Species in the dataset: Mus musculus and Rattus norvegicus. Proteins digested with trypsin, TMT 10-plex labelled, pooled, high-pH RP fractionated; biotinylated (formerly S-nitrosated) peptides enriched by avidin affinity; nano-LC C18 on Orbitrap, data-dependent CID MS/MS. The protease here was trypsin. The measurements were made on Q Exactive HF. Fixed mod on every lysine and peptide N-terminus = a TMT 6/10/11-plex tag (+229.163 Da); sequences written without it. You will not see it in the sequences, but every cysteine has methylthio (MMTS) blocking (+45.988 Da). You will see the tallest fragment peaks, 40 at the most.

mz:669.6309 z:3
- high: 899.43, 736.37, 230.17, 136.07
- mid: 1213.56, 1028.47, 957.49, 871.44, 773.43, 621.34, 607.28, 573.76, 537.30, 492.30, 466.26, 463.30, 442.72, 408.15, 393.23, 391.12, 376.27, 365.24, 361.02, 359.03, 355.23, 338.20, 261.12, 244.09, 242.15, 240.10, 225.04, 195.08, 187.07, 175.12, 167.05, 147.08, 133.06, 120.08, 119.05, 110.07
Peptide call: YVEDYEQGLSGEM(ox)NQ
Estimated confidence: confident
Could also be: none close
Formula: C82[13C]4H128N19[15N]O33S; Calculated monoisotopic mass: 2005.8778 Da; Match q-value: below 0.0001; Precursor neutral mass: 2005.871 Da
Interpreted peaks: {"immonium Y": 136.07, "y1+": 147.08, "int. GE": 187.07, "tag ion": 230.17, "y2-NH3+": 244.09, "y2+": 261.12, "a1+": 365.24, "y3-NH3+": 391.12, "b1+": 393.23, "y3+": 408.15, "b2+": 492.30, "b3+": 621.34, "b4+": 736.37, "a5+": 871.44, "b5+": 899.43, "b6+": 1028.47, "b8+": 1213.56}